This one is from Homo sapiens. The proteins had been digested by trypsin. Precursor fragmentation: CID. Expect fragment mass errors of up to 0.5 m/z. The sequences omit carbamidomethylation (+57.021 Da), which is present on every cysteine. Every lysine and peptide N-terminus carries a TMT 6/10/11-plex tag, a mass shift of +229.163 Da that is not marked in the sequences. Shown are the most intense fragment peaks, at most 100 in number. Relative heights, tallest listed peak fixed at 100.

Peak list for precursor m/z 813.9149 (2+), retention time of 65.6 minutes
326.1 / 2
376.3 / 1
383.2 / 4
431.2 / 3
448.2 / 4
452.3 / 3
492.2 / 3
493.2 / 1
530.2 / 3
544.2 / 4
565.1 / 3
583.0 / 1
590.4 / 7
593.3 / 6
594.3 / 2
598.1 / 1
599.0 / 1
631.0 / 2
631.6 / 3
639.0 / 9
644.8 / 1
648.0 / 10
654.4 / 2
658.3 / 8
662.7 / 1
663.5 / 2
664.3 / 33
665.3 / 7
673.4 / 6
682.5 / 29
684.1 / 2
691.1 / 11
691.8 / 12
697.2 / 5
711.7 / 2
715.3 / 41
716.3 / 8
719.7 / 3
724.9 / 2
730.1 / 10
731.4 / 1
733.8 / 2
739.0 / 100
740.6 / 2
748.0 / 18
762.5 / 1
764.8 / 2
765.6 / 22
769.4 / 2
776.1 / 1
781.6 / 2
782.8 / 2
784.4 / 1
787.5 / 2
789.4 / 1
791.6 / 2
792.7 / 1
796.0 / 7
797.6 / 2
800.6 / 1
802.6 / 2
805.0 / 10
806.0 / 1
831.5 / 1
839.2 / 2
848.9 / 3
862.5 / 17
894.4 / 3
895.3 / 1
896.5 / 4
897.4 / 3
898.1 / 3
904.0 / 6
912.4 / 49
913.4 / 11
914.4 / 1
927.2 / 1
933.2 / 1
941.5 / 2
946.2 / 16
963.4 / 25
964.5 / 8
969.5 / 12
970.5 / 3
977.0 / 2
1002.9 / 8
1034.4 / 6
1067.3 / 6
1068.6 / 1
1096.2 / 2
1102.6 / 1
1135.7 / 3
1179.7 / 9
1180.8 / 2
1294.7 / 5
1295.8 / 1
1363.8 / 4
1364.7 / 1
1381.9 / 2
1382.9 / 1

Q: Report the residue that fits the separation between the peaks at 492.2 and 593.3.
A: They sit 101.1 apart, and that matches threonine (T) (residue mass 101.0).

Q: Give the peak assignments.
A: 448.2 [y4], 658.3 [y6 +PL], 715.3 [y7 +G], 862.5 [y8 +F], 963.4 [y9 +T], 1135.7 [y11 +TA], 492.2 [b2 +DF], 593.3 [b3 +T], 664.3 [b4 +A], 765.6 [b5 +T], 912.4 [b6 +F], 969.5 [b7 +G], 1179.7 [b9 +PL], 1294.7 [b10 +D], 431.2 [y4-NH3], 544.2 [y5-NH3], 894.4 [b6-H2O], 941.5 [a7], 805.0 [prec-H2O(2+)], 493.2 [b2 isotope], 594.3 [b3 isotope], 665.3 [b4 isotope], 716.3 [y7 isotope], 895.3 [b6-H2O isotope], 913.4 [b6 isotope], 964.5 [y9 isotope], 970.5 [b7 isotope], 1180.8 [b9 isotope], 1295.8 [b10 isotope]

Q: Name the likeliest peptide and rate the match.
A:
* DFTATFGPLDSLN | high

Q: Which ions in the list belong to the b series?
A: b2, b3, b4, b5, b6, b7, b9 and b10.

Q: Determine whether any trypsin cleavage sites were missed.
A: None present.

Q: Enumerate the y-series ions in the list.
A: y4, y6, y7, y8, y9 and y11.

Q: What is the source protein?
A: Pyruvate carboxylase, mitochondrial (PC, P11498), residues 1022 to 1034.